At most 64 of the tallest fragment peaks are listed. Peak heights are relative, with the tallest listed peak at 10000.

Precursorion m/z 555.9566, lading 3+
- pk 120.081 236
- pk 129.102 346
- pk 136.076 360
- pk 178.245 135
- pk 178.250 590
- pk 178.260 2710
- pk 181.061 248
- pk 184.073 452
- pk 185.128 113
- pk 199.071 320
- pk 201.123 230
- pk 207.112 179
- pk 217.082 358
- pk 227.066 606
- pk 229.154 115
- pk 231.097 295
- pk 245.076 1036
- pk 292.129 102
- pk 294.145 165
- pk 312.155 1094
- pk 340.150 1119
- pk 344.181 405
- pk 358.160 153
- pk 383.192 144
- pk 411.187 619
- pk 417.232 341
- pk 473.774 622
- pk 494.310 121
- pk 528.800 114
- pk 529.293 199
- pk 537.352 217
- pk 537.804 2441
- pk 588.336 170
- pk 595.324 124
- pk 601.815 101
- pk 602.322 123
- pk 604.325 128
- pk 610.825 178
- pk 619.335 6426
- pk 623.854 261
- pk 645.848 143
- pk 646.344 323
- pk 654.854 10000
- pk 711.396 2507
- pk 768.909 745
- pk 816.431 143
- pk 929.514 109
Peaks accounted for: y(7)^2 417.232; y(8)^2 +L 473.774; y(9)^2 +Q 537.804; y(10)^2 +Y 619.335; y(11)^2 +A 654.854; y(12)^2 +I 711.396; y(13)^2 +D 768.909; b(2) +ED 245.076; b(3) +I 358.160; y(7)-17 816.431; y(8)-17 929.514; y(9)-18^2 528.800; y(9)-17^2 529.293; y(10)-17^2 610.825; y(11)-18^2 645.848; y(11)-17^2 646.344; b(2)-18 227.066; b(3)-18 340.150; b(4)-18 411.187; a(2) 217.082; int(IA) 185.128; int(LS) 201.123; int(YQ) 292.129; immonium Y 136.076
Suggested sequence: EDIAYQLSRSRNIT (confidence 99%)
Modifications: none
Chemical formula: C70H116N22O25
Error: -0.1 ppm
Intensity explained: 77%
Cleavages seen: 7 of 13
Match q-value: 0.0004
Protein: Prohibitin 1 (PHB1, P35232)
Protein positions: 245-258
Taxon: Homo sapiens
Measured neutral mass: 1664.848 Da
Order not shown by the fragments: S8-T14

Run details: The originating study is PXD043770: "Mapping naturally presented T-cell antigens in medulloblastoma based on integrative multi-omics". The sample originates from Homo sapiens. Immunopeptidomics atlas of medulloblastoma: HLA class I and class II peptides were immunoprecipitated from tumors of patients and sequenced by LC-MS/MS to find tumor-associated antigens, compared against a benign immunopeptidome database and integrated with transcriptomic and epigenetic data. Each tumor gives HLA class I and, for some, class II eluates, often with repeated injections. Peptides analyzed as is, no protease digest. Fragmentation: HCD; instrument: Orbitrap Fusion Lumos.